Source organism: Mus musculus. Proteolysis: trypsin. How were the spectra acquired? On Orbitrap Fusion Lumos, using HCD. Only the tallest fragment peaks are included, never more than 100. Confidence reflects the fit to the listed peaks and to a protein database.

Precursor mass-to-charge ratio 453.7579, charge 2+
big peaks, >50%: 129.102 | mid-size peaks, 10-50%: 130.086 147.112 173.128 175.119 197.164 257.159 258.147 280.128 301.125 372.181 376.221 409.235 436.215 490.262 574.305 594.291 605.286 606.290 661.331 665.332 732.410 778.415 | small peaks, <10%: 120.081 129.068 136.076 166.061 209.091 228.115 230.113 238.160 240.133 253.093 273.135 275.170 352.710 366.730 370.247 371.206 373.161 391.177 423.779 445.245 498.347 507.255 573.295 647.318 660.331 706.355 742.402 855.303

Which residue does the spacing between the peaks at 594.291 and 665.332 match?
The separation is 71.041, consistent with alanine (A) at residue mass 71.037.

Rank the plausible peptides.
  KLASMTQK (almost certain)

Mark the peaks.
y1-H2O = 129.102; y1-NH3 = 130.086; y1 = 147.112; y2-H2O = 257.159; y2-NH3 = 258.147; y2 = 275.170; y3 = 376.221; precursor-NH3++ = 445.245; y4 = 507.255; y5 = 594.291; y6-H2O = 647.318; y6 = 665.332; b7-H2O = 742.402; y7 = 778.415

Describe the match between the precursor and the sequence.
m/z (calc) = 453.7575; error = +0.9 ppm.

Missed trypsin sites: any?
It contains 1, located after K1.

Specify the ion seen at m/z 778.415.
The peak at m/z 778.415 belongs to y7, i.e. the last 7 residues (LASMTQK), charge 1+.

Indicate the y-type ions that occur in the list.
y1, y2, y3, y4, y5, y6 and y7.